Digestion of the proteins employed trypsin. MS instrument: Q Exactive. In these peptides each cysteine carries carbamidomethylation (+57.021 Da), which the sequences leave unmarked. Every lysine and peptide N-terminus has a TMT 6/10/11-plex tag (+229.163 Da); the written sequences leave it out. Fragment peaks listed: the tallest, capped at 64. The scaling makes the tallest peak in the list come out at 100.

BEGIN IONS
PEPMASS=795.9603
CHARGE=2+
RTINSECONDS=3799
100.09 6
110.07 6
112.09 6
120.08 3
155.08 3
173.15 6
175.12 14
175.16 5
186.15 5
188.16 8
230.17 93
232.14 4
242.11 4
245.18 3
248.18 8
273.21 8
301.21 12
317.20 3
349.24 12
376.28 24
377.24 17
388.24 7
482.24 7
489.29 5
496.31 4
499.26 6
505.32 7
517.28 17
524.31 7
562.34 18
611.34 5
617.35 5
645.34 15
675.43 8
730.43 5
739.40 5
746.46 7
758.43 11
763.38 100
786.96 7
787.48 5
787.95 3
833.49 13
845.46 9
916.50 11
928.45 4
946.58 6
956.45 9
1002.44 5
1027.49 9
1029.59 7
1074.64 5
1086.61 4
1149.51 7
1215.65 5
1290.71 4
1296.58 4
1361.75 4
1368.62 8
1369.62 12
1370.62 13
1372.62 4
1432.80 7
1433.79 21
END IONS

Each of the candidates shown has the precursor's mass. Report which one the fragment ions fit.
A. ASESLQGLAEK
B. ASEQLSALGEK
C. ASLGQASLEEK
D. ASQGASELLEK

Answer: B

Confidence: secure
Ions assigned: 376.28 y1; 505.32 y2; 562.34 y3; 675.43 y4; 746.46 y5; 833.49 y6; 946.58 y7; 1074.64 y8; 1290.71 y10; 301.21 b1; 388.24 b2; 517.28 b3; 645.34 b4; 758.43 b5; 845.46 b6; 916.50 b7; 1029.59 b8; 1086.61 b9; 1215.65 b10; 273.21 a1; 489.29 a3; 617.35 a4; 730.43 a5; 786.96 precursor-H2O++; 230.17 cleaved tag
Likely interfering peptide: FFSQGCAPGSM[Oxidation]R [z=2] - 175.12 y1; 524.31 b2; 611.34 b3; 739.40 b4; 956.45 b6; 1027.49 b7